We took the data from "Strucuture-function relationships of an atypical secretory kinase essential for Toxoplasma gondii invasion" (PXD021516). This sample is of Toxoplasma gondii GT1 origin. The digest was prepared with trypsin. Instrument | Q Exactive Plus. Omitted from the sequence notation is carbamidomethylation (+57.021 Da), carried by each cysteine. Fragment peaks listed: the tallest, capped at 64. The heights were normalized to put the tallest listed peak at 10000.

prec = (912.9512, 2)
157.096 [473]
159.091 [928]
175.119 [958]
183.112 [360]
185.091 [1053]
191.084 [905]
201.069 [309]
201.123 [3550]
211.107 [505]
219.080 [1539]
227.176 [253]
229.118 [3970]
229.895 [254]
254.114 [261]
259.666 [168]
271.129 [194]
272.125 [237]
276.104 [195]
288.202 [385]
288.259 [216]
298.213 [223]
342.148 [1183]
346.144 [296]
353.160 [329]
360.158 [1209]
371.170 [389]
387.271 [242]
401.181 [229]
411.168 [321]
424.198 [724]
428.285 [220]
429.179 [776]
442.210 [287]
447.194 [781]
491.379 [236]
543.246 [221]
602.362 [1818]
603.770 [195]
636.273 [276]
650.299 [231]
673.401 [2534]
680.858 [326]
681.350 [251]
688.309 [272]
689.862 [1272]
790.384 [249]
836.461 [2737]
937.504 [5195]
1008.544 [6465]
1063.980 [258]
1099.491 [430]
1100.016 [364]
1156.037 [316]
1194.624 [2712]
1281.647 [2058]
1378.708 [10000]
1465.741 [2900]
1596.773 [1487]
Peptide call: EVMSPSWATYASQVIR
Estimated probability: 0.99
Alternative assignments: none close
PTMs: none
Calculated mass: 1823.8876 Da
Bonds covered: 13 of 15
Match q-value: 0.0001
Organism: Toxoplasma gondii
Order not fixed by the main ion series: E1-V2, S12-Q13
Peak labels: y12 (1378.708), y9 (1008.544), y8 (937.504), b2 (229.118), a2 (201.123), y13 (1465.741), y7 (836.461), y10 (1194.624), y6 (673.401), y11 (1281.647), y5 (602.362), MS internal (219.080), y14 (1596.773), y12 2+ (689.862), b3 (360.158), b3-H2O (342.148), SP internal (185.091), y1 (175.119), imm W (159.091), MS-CO internal (191.084), b4 (447.194), b4-H2O (429.179), b2-H2O (211.107), SP-CO internal (157.096), PSW internal (371.170), y2 (288.202), PSW-H2O internal (353.160), y12-H2O 2+ (680.858), MS-H2O internal (201.069), PSWA internal (442.210), SPS-H2O internal (254.114), y12-NH3 2+ (681.350), y14-NH3 2+ (790.384), y3 (387.271), SPS internal (272.125)